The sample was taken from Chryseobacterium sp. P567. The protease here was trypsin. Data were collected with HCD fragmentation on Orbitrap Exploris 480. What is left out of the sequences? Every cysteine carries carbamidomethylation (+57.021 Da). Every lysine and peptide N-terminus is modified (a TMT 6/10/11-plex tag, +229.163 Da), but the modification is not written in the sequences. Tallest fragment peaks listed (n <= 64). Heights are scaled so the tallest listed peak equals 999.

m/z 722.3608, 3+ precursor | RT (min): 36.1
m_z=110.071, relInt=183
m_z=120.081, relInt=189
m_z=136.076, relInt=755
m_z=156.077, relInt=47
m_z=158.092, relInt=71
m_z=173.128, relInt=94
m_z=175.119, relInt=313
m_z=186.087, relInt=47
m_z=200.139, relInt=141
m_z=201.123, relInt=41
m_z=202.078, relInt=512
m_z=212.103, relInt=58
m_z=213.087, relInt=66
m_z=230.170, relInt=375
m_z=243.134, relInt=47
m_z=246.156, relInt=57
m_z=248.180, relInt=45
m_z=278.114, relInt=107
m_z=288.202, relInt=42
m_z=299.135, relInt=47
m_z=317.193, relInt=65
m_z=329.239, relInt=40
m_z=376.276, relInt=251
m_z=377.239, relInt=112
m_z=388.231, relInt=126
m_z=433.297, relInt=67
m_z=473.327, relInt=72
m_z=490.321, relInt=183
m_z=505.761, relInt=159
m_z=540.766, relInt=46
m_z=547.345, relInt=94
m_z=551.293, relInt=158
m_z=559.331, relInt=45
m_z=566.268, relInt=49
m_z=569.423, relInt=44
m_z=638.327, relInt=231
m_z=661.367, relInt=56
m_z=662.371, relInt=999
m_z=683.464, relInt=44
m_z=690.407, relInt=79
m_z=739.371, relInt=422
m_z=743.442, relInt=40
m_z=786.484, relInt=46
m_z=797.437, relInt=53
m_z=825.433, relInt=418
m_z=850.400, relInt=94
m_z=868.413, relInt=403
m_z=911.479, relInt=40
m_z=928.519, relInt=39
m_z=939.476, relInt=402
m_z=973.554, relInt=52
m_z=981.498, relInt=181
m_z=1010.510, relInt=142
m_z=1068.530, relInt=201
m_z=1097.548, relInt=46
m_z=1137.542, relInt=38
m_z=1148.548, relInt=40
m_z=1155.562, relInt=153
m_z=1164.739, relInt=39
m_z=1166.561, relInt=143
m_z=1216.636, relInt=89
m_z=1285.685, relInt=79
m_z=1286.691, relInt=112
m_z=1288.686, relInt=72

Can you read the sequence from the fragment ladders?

The uncharged mass of the precursor at m/z 722.3608 (3+) is 2164.061 Da.

The y ladder begins at 19.018 (water plus a proton) and is read from the C-terminus:
y1 175.119: +156.101 = R
y2 246.156: +71.037 = A
y3 317.193: +71.037 = A
y4 388.231: +71.038 = A
y5 551.293: +163.062 = Y
y6 638.327: +87.034 = S
y7 739.371: +101.044 = T
y8 868.413: +129.042 = E
y9 981.498: +113.085 = L/I
y10 1068.530: +87.032 = S
y11 1155.562: +87.032 = S
What remains between the final y ion and the whole peptide (MH+)? 1009.51 = residues left unassigned

b series read N-terminus first; origin at a proton (1.007):
b1 377.239: +376.232 = F with the terminal +229.16
b2 490.321: +113.082 = L/I
b3 547.345: +57.024 = G
b4 662.371: +115.026 = D
b5 825.433: +163.062 = Y
b6 939.476: +114.043 = N
b7 1010.510: +71.034 = A
b8 1097.548: +87.038 = S

We match the spectrum to FLGDYNASSLETSYAAAR, calculated mass 2164.064 Da. Caveat: nothing in these steps tells L from I.

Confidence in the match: 0.99
Labelled peaks: immonium F = 120.081, immonium Y = 136.076, y1-NH3 = 158.092, int(SL-CO) = 173.128, y1 = 175.119, int(NA) = 186.087, int(SL) = 201.123, whole tag = 230.170, int(LE) = 243.134, y2 = 246.156, int(YN) = 278.114, y3 = 317.193, b1 = 377.239, y4 = 388.231, b2 = 490.321, b3 = 547.345, y5 = 551.293, y6 = 638.327, b4 = 662.371, y7 = 739.371, a5 = 797.437, b5 = 825.433, y8-H2O = 850.400, y8 = 868.413, a6 = 911.479, b6 = 939.476, y9 = 981.498, b7 = 1010.510, y10 = 1068.530, b8 = 1097.548, y11-H2O = 1137.542, y11 = 1155.562, b9-H2O = 1166.561